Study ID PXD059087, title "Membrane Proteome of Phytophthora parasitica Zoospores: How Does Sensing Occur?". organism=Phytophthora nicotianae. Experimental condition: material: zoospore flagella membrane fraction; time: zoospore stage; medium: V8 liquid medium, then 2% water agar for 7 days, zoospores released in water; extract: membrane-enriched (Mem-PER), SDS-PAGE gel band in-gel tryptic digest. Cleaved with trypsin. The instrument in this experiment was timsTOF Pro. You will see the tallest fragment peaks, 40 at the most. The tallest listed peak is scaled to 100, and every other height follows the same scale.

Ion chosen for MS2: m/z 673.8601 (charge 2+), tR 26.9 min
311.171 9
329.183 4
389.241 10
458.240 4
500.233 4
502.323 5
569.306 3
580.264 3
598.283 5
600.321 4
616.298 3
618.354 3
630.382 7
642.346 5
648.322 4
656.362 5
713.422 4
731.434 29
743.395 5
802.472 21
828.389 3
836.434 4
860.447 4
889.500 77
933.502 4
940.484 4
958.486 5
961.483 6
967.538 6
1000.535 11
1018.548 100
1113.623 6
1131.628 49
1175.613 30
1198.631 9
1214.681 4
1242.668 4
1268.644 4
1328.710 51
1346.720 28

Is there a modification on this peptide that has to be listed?
No.

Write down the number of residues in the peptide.
12 residues.

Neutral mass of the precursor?
Applying (m/z − 1.00728) × 2 yields 1345.706 Da.

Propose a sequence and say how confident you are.
NTIESATQILEK 0.99

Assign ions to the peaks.
- b3-H2O, 311.171
- b3, 329.183
- y3, 389.241
- y4, 502.323
- b6-H2O, 598.283
- b6, 616.298
- y5, 630.382
- y6-H2O, 713.422
- y6, 731.434
- y7, 802.472
- b8-NH3, 828.389
- y8, 889.500
- b9-H2O, 940.484
- b9, 958.486
- y9-H2O, 1000.535
- y9, 1018.548
- y10-H2O, 1113.623
- y10, 1131.628
- y11-H2O, 1214.681
- p, 1346.720

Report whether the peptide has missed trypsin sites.
Zero.